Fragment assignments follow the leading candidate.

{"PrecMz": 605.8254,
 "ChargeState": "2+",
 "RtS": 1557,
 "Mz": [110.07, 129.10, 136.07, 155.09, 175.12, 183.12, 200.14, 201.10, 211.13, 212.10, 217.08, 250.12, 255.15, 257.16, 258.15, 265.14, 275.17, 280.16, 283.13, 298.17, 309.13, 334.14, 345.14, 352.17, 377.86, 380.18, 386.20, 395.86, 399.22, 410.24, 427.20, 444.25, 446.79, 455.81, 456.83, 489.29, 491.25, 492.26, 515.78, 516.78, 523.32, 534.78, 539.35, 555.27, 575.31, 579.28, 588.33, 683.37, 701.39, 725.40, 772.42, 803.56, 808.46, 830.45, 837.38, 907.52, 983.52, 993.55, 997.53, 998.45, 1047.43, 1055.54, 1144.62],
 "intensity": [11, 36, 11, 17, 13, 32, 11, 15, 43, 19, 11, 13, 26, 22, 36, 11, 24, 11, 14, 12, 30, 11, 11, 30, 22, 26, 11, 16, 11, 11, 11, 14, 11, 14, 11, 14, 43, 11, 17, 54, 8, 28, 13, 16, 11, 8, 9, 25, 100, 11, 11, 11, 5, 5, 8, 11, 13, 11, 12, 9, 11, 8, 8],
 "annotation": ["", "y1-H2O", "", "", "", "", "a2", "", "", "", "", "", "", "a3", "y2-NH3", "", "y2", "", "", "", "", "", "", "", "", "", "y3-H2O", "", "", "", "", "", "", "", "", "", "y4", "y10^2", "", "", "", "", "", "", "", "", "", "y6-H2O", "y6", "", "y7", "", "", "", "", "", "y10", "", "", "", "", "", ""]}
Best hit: LNGPGAPLSEQK
Match confidence: fairly confident, 90%
Mods: none | Chemical formula: C52H87N15O18 | Monoisotopic mass: 1209.6354 Da | Precursor mass error: +0.7 ppm | Protein: Fructose-1-phosphate kinase and related fructose-6-phosphate kinase (PfkB) (Cgl1935, Q8NP81) | Position in protein: 102-113 | Species: Corynebacterium glutamicum | Neutral mass: 1209.636 Da | Order not shown by the fragments: L1-N2, G3-G5, P7-L8, S9-E10, Q11-K12

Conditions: Material from Corynebacterium glutamicum ATCC 13032 was analysed. The study examines how the soil bacterium Corynebacterium glutamicum adjusts its proteome to iron limitation during growth in glucose minimal medium. Wild-type cells were grown with regular (36 µM) or low (1 µM) iron in biological triplicates, with technical replicates, and harvested in late exponential phase. They were analysed by shotgun nanoLC-MS/MS and SWATH-MS quantification. Recorded for this sample: strain: ATCC 13032; genotype: wild type; material: cells; medium: glucose minimal medium; time: late exponential phase; treatment: regular iron; dose: 36 µM iron. Digested with trypsin. Run on TripleTOF 6600.